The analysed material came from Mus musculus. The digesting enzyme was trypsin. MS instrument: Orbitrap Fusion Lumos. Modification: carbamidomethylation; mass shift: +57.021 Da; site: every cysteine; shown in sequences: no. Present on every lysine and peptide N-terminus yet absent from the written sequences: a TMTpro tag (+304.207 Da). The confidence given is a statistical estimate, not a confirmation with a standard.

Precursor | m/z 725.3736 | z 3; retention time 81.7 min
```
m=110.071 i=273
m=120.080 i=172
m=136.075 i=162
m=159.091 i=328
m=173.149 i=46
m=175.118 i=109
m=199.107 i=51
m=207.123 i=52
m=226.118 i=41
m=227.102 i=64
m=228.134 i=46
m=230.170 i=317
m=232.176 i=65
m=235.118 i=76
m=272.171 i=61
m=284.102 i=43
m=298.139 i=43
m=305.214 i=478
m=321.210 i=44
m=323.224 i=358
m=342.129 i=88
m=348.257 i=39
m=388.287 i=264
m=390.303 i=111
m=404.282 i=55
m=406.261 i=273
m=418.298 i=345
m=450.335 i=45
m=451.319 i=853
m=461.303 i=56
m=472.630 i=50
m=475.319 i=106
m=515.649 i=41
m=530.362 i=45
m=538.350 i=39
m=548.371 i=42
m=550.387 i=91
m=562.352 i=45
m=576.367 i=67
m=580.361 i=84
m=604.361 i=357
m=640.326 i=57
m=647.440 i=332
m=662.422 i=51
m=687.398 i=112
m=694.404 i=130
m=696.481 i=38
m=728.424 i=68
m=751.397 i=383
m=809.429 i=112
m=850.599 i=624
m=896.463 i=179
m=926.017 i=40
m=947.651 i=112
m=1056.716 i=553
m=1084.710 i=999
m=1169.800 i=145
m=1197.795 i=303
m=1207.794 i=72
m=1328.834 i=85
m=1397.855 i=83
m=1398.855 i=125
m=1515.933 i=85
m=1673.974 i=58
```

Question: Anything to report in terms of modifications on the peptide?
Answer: Yes, the peptide is modified: oxidation on M4.

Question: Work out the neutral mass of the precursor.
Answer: From (m/z − 1.00728) × 3 we get 2173.099 Da.

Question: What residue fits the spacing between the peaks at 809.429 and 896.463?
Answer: The step is 87.034; serine (S) has residue mass 87.032 and matches it.

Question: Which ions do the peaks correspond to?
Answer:
- y1 +K, 451.32
- y2 +E, 580.36
- y3 +N, 694.40
- y4 +D, 809.43
- y5 +S, 896.46
- b1 +L, 418.30
- b2 +G, 475.32
- b3 +E, 604.36
- b4 +M[Oxidation], 751.40
- y2-H2O, 562.35
- b4-CH4SO, 687.40
- a1, 390.30
- a3, 576.37
- imm W, 159.09
- cleaved tag, 305.21

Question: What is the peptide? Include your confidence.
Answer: LGEM[Oxidation]WNNLSDNEK
Match confidence: 99%

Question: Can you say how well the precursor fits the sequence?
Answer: The calculated m/z equals 725.3730; accordingly, the error equals +0.9 ppm.

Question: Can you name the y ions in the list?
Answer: y1, y2, y3, y4 and y5.